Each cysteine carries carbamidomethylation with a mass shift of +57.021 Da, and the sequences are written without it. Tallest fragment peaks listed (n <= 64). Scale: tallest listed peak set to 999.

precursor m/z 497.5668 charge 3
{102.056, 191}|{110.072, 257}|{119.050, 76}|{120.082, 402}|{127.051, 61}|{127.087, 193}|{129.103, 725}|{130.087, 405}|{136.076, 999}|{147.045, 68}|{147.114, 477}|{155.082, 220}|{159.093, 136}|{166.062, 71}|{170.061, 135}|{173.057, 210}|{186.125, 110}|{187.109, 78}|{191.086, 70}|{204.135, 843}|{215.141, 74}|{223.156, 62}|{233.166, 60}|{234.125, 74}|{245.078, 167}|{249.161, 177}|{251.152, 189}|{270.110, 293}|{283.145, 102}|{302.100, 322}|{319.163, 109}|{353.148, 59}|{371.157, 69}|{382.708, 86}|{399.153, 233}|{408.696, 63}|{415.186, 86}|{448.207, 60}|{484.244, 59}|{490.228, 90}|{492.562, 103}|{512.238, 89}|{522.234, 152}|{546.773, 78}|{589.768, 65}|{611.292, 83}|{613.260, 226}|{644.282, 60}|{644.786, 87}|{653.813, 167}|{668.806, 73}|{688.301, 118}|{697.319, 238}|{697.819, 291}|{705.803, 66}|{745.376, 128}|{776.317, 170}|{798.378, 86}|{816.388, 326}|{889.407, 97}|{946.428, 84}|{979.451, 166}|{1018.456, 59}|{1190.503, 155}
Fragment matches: y1 (147.114); y2 (204.135); y3 (319.163); y4 (448.207); y7 (816.388); y7++ (408.696); y8 (979.451); y8++ (490.228); y9++ (546.773); y10++ (611.292); y11++ (668.806); y12++ (697.319); b2 (155.082); b3 (270.110); b4 (399.153); b5 (512.238); b11++ (644.282); y1-H2O (129.103); y1-NH3 (130.087); y2-H2O (186.125); y2-NH3 (187.109); y7-H2O (798.378); a2 (127.087); a4 (371.157); a5 (484.244); GD internal (173.057); DE internal (245.078); GDE internal (302.100); GDEI internal (415.186); PRDEN(deam) internal (613.260); imm(E) (102.056); imm(Y) (136.076); b11++ M+1 (644.786); y12++ M+1 (697.819)
Top candidate: PGDEIYPRDEN(deam)GK (very strong)
Chemical formula: C63H95N17O25; Calculated monoisotopic mass: 1489.6685 Da; Bond coverage: 10 of 12; From protein: Aldo-keto reductase family 1 member D1 (AKR1D1, P51857); Residues: 127-139; Protein's organism: Homo sapiens; Neutral mass: 1489.679 Da

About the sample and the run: Origin (species): Homo sapiens. Protease used: trypsin. Dissociation method: HCD.